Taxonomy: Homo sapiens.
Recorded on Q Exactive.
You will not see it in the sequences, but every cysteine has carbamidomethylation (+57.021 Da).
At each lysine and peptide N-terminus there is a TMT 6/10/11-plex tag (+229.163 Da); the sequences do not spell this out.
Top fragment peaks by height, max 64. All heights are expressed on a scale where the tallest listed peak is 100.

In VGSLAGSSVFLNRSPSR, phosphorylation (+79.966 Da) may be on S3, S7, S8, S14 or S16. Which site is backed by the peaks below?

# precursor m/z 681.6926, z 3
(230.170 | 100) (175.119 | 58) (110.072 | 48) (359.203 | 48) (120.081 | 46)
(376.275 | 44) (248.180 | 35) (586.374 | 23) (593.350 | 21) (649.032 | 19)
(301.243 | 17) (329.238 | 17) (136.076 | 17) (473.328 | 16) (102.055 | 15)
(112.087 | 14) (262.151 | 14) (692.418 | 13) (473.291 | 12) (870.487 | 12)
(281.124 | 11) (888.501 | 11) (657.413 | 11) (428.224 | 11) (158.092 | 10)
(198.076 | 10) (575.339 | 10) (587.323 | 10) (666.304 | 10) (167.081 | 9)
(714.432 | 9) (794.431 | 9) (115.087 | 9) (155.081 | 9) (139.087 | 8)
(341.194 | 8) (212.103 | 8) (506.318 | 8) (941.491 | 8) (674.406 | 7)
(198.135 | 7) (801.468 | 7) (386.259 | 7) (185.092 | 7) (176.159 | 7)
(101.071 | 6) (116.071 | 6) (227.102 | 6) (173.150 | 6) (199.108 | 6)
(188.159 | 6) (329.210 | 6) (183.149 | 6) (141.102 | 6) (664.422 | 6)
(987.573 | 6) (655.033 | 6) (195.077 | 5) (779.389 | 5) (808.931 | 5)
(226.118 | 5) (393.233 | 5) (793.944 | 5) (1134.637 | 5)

site: S14 | peptide: VGSLAGSSVFLNRS[Phospho]PSR. ion(s): y2 at 262.151 and y3 at 359.203 | fits: S14 | does not fit: S16. The fragment evidence, b8 at 888.501, b9 at 987.573 and b10 at 1134.637, agrees with S14 but not with S8. Compatible with b7 at 801.468, b8 at 888.501 and b9 at 987.573: S14. Not compatible: S7.

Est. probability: 99%
Annotated peaks: R-NH3 immonium at 112.087, F immonium at 120.081, y1-NH3 at 158.092, y1 at 175.119, cleaved tag at 230.170, y2 at 262.151, a1 at 301.243, b1 at 329.238, y3-H2O at 341.194, y3 at 359.203, b2 at 386.259, y4-H3PO4 at 428.224, b3 at 473.291, b4 at 586.374, p-H3PO4^3 at 649.032, b5 at 657.413, b6 at 714.432, b14-H3PO4^2 at 793.944, b7 at 801.468, y16-H3PO4^2 at 808.931, b8-H2O at 870.487, b8 at 888.501, b9 at 987.573, b10 at 1134.637